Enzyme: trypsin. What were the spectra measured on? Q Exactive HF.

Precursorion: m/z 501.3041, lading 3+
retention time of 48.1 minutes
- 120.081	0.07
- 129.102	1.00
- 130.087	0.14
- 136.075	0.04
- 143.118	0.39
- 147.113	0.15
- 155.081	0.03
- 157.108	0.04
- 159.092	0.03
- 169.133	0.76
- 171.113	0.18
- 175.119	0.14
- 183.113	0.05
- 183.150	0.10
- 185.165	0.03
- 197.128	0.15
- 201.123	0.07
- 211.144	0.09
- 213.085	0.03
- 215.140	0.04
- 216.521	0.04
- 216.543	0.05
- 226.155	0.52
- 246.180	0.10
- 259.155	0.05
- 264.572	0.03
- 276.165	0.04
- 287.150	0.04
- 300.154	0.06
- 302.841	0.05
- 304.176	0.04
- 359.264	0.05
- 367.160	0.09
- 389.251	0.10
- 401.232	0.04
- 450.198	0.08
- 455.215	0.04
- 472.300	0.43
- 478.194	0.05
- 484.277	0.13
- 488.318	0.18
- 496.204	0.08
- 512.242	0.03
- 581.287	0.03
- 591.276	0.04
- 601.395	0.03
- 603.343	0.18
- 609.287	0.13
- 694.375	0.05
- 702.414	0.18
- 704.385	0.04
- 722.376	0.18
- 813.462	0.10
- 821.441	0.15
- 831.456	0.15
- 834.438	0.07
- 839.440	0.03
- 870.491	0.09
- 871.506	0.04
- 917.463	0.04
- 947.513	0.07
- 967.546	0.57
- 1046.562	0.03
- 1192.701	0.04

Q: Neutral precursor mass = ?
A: A neutral mass of 1500.890 Da follows from (m/z − 1.00728) × 3.

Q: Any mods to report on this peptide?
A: No, there is none to report.

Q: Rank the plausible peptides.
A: IPVPKPGPDEILVK (0.99)

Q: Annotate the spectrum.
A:
  147.113 y1
  246.180 y2
  359.264 y3
  601.395 y5
  813.462 y7
  870.491 y8
  967.546 y9
  484.277 y9(2+)
  1192.701 y11
  211.144 b2
  129.102 y1-H2O
  130.087 y1-NH3
  389.251 b4-H2O
  183.150 a2
  367.160 internal-PGPD
  455.215 internal-PDEI
  496.204 internal-PGPDE
  609.287 internal-PGPDEI

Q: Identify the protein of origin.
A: alcohol dehydrogenase (IFM46972_03423, A0A8H3NDW5, Aspergillus udagawae), residues 27 to 40; number of other genes with the same peptide: 5.

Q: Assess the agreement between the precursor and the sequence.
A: m/z (calc) = 501.3045; error = -0.7 ppm.

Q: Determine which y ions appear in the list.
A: y1, y2, y3, y5, y7, y8, y9 and y11.

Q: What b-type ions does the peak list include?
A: b2.